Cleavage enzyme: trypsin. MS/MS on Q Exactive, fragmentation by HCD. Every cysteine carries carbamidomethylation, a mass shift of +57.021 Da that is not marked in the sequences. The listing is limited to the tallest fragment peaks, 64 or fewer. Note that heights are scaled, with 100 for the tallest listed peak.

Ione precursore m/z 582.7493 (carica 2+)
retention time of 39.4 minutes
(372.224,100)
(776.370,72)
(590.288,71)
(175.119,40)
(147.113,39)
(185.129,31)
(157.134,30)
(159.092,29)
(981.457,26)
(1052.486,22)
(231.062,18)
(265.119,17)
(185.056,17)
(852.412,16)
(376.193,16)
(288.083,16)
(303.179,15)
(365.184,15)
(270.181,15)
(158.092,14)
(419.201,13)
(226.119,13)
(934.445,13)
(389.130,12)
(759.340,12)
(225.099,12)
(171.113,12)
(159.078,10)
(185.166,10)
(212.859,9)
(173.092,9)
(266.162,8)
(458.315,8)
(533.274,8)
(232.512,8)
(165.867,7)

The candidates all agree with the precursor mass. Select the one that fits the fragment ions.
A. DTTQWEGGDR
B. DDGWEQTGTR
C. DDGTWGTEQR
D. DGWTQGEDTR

Option C.

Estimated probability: 0.99
Matched peaks: 776.370 [y6]; 590.288 [y5]; 175.119 [y1]; 159.092 [immonium W]; 231.062 [b2]; 288.083 [b3]; 303.179 [y2]; 158.092 [y1-NH3]; 934.445 [y8]; 389.130 [b4]; 759.340 [y6-NH3]; 159.078 [int(GT)]; 533.274 [y4]